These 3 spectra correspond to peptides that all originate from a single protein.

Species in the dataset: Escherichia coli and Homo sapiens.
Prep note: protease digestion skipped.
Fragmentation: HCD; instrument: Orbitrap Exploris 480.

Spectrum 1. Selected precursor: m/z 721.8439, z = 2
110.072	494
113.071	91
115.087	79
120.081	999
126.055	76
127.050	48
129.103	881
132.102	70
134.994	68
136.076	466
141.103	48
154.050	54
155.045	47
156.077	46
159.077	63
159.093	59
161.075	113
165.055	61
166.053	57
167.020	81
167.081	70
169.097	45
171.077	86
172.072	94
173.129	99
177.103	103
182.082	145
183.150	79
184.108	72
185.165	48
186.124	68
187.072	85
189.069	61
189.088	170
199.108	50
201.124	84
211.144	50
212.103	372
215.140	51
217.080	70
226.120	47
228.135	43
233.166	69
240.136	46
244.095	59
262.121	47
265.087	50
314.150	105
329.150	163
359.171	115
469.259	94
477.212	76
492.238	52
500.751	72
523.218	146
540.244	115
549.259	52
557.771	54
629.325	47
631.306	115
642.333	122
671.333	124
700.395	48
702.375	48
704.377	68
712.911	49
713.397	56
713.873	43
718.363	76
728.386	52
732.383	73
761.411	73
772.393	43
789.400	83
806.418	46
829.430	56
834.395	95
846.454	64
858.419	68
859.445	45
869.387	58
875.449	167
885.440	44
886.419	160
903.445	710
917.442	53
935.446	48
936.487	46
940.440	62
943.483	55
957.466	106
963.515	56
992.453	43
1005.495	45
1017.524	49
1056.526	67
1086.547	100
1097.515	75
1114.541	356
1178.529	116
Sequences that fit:
- GNNTVRFNPNFY | 99%
Assigned peaks: 120.081: Imm-F, 136.076: Imm-Y, 155.045: b2-NH3, 172.072: b2, 182.082: y1, 329.150: y2, 359.171: FNP internal, 492.238: b9-NH3²⁺, 500.751: b9²⁺, 523.218: y4-NH3, 540.244: y4, 549.259: b10-NH3²⁺, 557.771: b10²⁺, 631.306: b11²⁺, 642.333: b6, 789.400: b7, 875.449: a8, 885.440: b8-H2O, 886.419: b8-NH3, 903.445: b8, 940.440: y7-NH3, 957.466: y7, 1056.526: y8, 1086.547: a10, 1097.515: b10-NH3, 1114.541: b10

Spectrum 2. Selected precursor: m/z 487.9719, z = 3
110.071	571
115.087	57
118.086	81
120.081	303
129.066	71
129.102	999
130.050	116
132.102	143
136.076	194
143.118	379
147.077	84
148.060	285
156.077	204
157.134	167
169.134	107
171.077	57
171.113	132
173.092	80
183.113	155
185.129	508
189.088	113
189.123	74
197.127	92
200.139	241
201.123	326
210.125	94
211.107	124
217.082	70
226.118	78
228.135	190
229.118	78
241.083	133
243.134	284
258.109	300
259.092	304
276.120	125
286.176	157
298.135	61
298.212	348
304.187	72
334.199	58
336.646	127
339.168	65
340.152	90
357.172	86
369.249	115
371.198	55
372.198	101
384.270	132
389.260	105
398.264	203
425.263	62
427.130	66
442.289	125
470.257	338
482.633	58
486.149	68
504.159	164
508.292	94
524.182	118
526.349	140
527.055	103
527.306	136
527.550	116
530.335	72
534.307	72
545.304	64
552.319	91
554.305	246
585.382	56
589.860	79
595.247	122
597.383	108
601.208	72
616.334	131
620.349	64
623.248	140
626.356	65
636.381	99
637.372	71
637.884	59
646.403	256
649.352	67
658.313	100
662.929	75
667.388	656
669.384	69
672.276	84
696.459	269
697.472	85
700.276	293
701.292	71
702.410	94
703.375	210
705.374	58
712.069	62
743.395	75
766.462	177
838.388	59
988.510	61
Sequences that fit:
- GLIRQKVLERLH | 99%
Assigned peaks: 110.071: Imm-H, 143.118: a2, 156.077: y1, 171.113: b2, 334.199: y5²⁺, 389.260: b7-H2O²⁺, 398.264: b7²⁺, 425.263: y3, 526.349: IRQK internal, 554.305: y4, 589.860: y9²⁺, 597.383: b10²⁺, 637.884: y10-NH3²⁺, 646.403: y10²⁺, 667.388: y5, 696.459: b6, 766.462: y6

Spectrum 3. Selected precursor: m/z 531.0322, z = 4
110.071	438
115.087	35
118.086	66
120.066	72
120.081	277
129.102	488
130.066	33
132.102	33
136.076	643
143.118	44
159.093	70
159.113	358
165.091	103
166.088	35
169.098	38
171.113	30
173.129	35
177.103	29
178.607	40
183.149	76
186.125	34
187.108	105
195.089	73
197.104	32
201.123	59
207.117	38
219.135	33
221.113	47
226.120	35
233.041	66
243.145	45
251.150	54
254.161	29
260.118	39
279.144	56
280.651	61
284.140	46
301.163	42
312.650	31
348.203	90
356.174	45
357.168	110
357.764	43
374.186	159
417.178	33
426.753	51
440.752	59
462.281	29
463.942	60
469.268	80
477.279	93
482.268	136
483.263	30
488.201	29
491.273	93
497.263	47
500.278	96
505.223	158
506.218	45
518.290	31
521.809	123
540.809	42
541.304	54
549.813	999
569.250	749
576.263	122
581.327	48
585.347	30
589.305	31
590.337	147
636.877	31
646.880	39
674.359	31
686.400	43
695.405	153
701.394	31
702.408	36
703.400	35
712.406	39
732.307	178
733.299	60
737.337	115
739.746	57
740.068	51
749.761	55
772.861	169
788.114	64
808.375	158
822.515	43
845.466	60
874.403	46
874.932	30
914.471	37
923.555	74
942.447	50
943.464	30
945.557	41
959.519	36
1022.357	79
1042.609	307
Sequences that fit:
- RCPPDYPIHPPRVKLMTT | 99%
Assigned peaks: 110.071: Imm-H, 120.066: y1, 136.076: Imm-Y, 221.113: y2, 260.118: b2, 348.203: y9³⁺, 357.168: b3, 463.942: y12³⁺, 518.290: y13³⁺, 521.809: y9²⁺, 569.250: b5, 581.327: y10-H2O²⁺, 590.337: y10²⁺, 646.880: y11²⁺, 686.400: y12-H2O²⁺, 695.405: y12²⁺, 732.307: b6, 942.447: b8, 945.557: y8, 1042.609: y9

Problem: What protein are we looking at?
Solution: Ubiquitin-conjugating enzyme E2 Z (UBE2Z, Q9H832, Homo sapiens).

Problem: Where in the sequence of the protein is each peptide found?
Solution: RCPPDYPIHPPRVKLMTT (153-170), GNNTVRFNPNFY (171-182), GLIRQKVLERLH (318-329).

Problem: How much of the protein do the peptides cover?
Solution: 42 of 354 residues covered (12%).